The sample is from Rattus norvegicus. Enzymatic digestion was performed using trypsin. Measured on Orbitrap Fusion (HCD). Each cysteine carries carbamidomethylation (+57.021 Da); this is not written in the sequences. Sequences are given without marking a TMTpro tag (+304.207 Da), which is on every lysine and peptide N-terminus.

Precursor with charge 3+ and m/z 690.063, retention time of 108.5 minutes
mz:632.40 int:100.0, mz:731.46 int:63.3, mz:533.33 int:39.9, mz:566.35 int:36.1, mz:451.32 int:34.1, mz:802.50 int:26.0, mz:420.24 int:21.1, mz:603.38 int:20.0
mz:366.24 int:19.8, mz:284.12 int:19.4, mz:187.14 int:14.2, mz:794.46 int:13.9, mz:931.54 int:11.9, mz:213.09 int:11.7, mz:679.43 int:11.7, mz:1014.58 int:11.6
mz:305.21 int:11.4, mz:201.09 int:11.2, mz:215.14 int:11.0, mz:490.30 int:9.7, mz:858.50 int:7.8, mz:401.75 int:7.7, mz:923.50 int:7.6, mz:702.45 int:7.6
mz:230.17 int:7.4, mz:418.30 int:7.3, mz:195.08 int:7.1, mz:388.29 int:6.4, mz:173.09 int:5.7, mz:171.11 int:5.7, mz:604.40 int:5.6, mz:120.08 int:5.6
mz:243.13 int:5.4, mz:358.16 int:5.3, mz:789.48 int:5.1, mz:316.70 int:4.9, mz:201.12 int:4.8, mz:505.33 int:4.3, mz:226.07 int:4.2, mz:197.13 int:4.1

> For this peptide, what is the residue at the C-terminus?
Lysine, symbol K.

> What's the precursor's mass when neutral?
It is 2067.167 Da, since (m/z − 1.00728) × 3 gives that value.

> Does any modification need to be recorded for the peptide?
No reportable modification.

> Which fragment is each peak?
171.11 (VA internal), 173.09 (AE-CO internal), 187.14 (TL-CO internal), 197.13 (TL-H2O internal), 201.09 (AE internal), 215.14 (TL internal), 243.13 (LE internal), 305.21 (tag ion), 358.16 (LED internal), 420.24 (b1), 451.32 (y1), 505.33 (a2), 533.33 (b2), 566.35 (y2), 604.40 (a3), 632.40 (b3), 679.43 (y3), 731.46 (b4), 794.46 (y4), 802.50 (b5), 923.50 (y5), 931.54 (b6), 1014.58 (b7-H2O)

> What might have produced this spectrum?
DIVVAETLEDLDK (99%)

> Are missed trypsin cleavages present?
There are none.